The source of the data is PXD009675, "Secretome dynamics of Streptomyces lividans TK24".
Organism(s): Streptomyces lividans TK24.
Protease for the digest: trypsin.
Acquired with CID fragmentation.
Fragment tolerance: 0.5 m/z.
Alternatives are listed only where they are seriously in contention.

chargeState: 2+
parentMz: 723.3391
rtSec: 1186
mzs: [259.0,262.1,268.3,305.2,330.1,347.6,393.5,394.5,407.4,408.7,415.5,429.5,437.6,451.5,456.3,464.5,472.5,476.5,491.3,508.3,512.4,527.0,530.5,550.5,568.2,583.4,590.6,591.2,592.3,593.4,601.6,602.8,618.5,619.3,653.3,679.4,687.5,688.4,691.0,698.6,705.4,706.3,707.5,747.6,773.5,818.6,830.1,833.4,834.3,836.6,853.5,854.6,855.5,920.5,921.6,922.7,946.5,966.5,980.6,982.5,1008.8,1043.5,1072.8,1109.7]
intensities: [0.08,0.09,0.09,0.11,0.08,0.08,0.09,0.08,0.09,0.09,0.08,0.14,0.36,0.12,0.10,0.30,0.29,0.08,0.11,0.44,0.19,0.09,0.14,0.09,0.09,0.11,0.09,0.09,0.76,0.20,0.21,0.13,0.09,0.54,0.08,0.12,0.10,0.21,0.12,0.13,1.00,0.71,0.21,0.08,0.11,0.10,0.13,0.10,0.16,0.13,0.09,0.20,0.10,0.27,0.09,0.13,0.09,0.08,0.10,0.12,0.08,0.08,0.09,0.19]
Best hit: SSYSTSQIQAM[+15.9949]AR
Estimated confidence: 0.99
Chemical formula: C58H96N18O23S
Monoisotopic mass: 1444.6616 Da
Mass error: +1.4 ppm
Explained intensity: 32%
Backbone bonds with an ion: 5 of 12
Species: Streptomyces lividans
Measured neutral mass: 1444.664 Da
Specificity: one end was not made by the enzyme
Ion assignments:
592.3 → y5
705.4 → y6
833.4 → y7
920.5 → y8
854.6 → b8
982.5 → b9
688.4 → y6-NH3
508.3 → b5-H2O
593.4 → y5 isotope
855.5 → b8 isotope
921.6 → y8 isotope